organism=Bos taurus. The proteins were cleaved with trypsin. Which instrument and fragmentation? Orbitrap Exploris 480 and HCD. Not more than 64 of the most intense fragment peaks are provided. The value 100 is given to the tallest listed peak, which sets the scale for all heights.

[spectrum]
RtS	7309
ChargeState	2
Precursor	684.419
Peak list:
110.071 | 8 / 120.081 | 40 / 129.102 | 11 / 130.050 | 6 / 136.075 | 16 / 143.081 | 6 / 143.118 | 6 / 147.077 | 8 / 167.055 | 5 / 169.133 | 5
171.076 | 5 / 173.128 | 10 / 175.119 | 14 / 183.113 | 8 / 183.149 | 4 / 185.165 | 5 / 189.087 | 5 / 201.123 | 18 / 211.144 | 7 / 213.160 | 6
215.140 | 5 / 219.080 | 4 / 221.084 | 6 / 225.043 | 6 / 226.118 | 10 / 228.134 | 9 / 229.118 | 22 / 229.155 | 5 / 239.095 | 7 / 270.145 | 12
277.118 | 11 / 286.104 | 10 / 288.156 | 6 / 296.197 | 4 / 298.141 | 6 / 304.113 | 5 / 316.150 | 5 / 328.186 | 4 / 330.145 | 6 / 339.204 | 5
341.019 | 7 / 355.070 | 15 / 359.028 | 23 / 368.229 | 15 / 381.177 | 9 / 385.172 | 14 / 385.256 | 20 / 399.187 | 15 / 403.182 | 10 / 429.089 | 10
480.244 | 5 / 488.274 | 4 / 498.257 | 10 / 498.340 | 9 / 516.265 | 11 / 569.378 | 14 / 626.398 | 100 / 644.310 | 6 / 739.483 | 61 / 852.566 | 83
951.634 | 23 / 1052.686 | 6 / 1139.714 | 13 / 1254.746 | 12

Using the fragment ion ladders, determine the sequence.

The precursor appears at m/z 684.419 with charge 2+; its neutral mass is 1366.823 Da.

The y series is read from the C-terminus and starts from water plus a proton (19.018):
y1 175.119: +156.101 = R
y3 385.256: +210.137 = tentatively L/I + P, order unknown
y4 498.340: +113.084 = L/I
y5 569.378: +71.038 = A
y6 626.398: +57.020 = G
y7 739.483: +113.085 = L/I
y8 852.566: +113.083 = L/I
y9 951.634: +99.068 = V
y10 1052.686: +101.052 = T
y11 1139.714: +87.028 = S
y12 1254.746: +115.032 = D
Step from the final y ion to the whole peptide (MH+): 113.08 = L/I

b ladder (N-terminus first), start = proton (1.007):
b2 229.118: +228.111 = tentatively D + L/I, or E + V, or M + P, order unknown
b3 316.150: +87.032 = S
b5 516.265: +200.115 = tentatively L/I + S, or T + V, order unknown

From these steps alone: LDSTVLLGAL[210.137]R. Mass does not tell L from I, so L stands for either.

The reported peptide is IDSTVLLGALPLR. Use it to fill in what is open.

PL weighs 210.137, for the gap of 210.137.
Whole peptide: calculated 1366.818 Da, measured 1366.823.

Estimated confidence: 0.99
Assignments: ST-H2O internal 171.08, y_1 175.12, LP-CO internal 183.15, VL-CO internal 185.17, ST internal 189.09, a_2 201.12, LP internal 211.14, VL internal 213.16, b_2 229.12, DST-H2O internal 286.10, a_3 288.16, b_3-H2O 298.14, DST internal 304.11, b_3 316.15, GALP internal 339.20, y_3-NH3 368.23, y_3 385.26, b_4-H2O 399.19, DSTV internal 403.18, a_5 488.27, b_5-H2O 498.26, y_4 498.34, b_5 516.27, y_5 569.38, y_6 626.40, y_7 739.48, y_8 852.57, y_9 951.63, y_10 1052.69, y_11 1139.71, y_12 1254.75